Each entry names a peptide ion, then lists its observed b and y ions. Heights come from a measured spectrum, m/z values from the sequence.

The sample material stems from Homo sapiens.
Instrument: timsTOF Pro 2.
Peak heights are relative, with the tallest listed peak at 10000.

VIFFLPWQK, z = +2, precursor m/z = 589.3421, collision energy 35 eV
  213.1598=10000 b2
  275.1714=5298 y2
  558.3035=7007 y4
  671.3875=4956 y5
  818.4559=4358 y6
  965.5244=3418 y7

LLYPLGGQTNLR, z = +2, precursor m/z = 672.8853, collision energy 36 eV
  227.1754=4453 b2
  288.2030=5107 y2
  390.2387=6567 b3
  402.2459=7080 y3
  487.2915=2117 b4
  503.2936=4380 y4
  631.3522=3284 y5
  657.3970=4380 b6
  688.3737=4160 y6
  745.3951=9414 y7
  858.4792=8613 y8
  955.5320=10000 y9
  1118.5953=3430 y10
  1231.6793=3066 y11

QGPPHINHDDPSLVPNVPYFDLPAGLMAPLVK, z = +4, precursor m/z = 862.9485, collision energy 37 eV
  380.1928=4519 b4
  456.3181=4814 y4
  498.7992=6001 y10++
  527.3552=4148 y5
  555.3412=6963 y11++
  630.3358=4741 b6
  648.2918=9854 b12++
  658.3956=3704 y6
  704.8339=6294 b13++
  754.3680=5850 b14++
  771.4797=6221 y7
  802.8944=2888 b15++
  816.4469=10000 y15++
  828.5012=4075 y8
  859.9159=3408 b16++
  899.5383=3704 y9
  909.4501=5186 b17++
  996.5911=5186 y10
  1039.5082=6445 b19++
  1109.6752=4148 y11
  1170.5558=3408 b21++
  1224.7020=3853 y12
  1371.7705=4297 y13
  1507.7288=3110 b14
  1534.8337=1407 y14
  1631.8866=667 y15

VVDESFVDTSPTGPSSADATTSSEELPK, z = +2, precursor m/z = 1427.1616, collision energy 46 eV
  244.1656=5654 y2
  776.3825=10000 b7
  890.4465=7827 y8
  891.4094=6230 b8
  1062.5314=5796 y10
  1079.4891=3767 b10

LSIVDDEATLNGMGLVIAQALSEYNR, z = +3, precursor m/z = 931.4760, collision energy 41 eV
  452.2252=6002 y3
  582.8040=6874 y10++
  632.3383=8002 y11++
  668.2998=6375 y5
  772.3723=3249 b7
  781.3839=7374 y6
  843.4094=3249 b8
  852.4210=7374 y7
  980.4796=9254 y8
  1051.5167=10000 y9
  1164.6007=6375 y10
  1228.6056=7250 b12
  1529.7516=2250 b15

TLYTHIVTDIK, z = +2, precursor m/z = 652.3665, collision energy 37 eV
  260.1969=3108 y2
  476.2715=8931 y4
  479.2500=4175 b4
  575.3399=9224 y5
  616.3090=8057 b5
  688.4240=5532 y6
  729.3930=7476 b6
  825.4829=10000 y7
  828.4614=4077 b7
  926.5306=6216 y8
  929.5091=4175 b8
  1044.5360=7866 b9
  1089.5939=6699 y9

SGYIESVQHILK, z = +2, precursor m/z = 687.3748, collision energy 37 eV
  260.1969=4326 y2
  308.1241=6797 b3
  421.2082=3035 b4
  510.3398=4382 y4
  550.2507=2979 b5
  637.2828=5786 b6
  638.3984=1854 y5
  736.3512=4551 b7
  737.4669=5620 y6
  824.4988=8257 y7
  953.5414=10000 y8
  1001.4687=3877 b9
  1066.6255=3877 y9
  1227.6368=3035 b11
  1229.6888=3652 y10

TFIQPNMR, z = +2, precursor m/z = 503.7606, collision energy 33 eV
  249.1234=5405 b2
  420.2024=4592 y3
  517.2551=10000 y4
  645.3137=5039 y5
  758.3978=4221 y6
  905.4662=815 y7

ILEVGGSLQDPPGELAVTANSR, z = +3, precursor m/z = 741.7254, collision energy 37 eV
  356.2180=2595 b3
  376.1939=3054 y3
  447.2310=3096 y4
  455.2864=795 b4
  548.2787=2888 y5
  557.7962=2637 y11++
  606.3226=10000 y12++
  647.3471=6401 y6
  718.3842=2761 y7
  769.4454=2175 b8
  831.4683=1799 y8
  1012.5309=1381 b10
  1114.5851=377 y11
  1211.6378=1088 y12

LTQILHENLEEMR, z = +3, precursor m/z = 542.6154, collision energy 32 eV
  306.1594=7461 y2
  343.1976=5771 b3
  435.2020=4307 y3
  456.2816=6846 b4
  529.2402=10000 y8++
  564.2446=5308 y4
  585.7822=3770 y9++
  677.3287=3691 y5
  706.3536=4614 y11++
  756.8774=4692 y12++
  791.3716=2539 y6
  920.4142=5078 y7
  949.5101=923 b8
  1057.4731=1615 y8
  1170.5571=2769 y9

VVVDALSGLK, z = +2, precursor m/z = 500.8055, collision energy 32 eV
  260.1969=1666 y2
  317.2183=5171 y3
  404.2504=8047 y4
  517.3344=2988 y5
  588.3715=3794 y6
  684.3926=2815 b7
  703.3985=9653 y7
  741.4141=2241 b8
  802.4669=10000 y8
  901.5353=3333 y9